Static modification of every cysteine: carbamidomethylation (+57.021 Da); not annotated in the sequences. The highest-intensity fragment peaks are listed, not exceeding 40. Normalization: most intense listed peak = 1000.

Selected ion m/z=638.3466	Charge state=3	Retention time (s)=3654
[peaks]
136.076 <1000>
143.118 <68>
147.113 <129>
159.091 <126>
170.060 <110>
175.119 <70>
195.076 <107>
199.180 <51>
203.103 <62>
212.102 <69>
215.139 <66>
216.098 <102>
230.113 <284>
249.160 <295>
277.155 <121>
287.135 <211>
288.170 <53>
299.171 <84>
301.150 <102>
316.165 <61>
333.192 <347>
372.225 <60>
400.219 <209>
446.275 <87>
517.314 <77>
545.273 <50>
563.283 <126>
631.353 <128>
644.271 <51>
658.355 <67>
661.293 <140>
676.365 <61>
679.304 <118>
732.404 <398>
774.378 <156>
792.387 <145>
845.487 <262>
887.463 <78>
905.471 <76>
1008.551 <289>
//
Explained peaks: [(136.076, "Y immonium"), (147.113, "y1"), (159.091, "W immonium"), (212.102, "b2-H2O"), (215.139, "LT internal"), (216.098, "TN internal"), (230.113, "b2"), (249.160, "LY-CO internal"), (277.155, "LY internal"), (287.135, "TNA internal"), (299.171, "NAL internal"), (301.150, "b3"), (316.165, "y2-NH3"), (333.192, "y2"), (400.219, "LTNA internal"), (446.275, "y3"), (517.314, "y4"), (631.353, "y5"), (661.293, "b7-H2O"), (679.304, "b7"), (732.404, "y6"), (774.378, "b8-H2O"), (792.387, "b8"), (845.487, "y7"), (887.463, "b9-H2O"), (905.471, "b9"), (1008.551, "y8")]
Match: TQATGYGLLYLTNALWK [confident]
Mods: none | Calculated monoisotopic mass: 1912.0094 Da | Precursor mass error: +4.4 ppm | Explained intensity: 85% | Bonds covered: 12 of 16 | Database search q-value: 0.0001 | Residues the ladder does not order: T1-Q2, T4-G7

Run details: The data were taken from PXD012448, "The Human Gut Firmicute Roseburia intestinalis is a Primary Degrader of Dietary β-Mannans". Sampled organism(s): Roseburia intestinalis L1-82. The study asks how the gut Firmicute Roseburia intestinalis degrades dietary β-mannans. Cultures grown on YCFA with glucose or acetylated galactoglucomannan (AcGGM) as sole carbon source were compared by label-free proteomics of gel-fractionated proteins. Conditions of this sample: strain: L1-82; genome: PRJNA30005; medium: YCFA with 0.5% glucose; time: mid-exponential phase. The peptides come from proteins digested with trypsin. Measured on Q Exactive (HCD).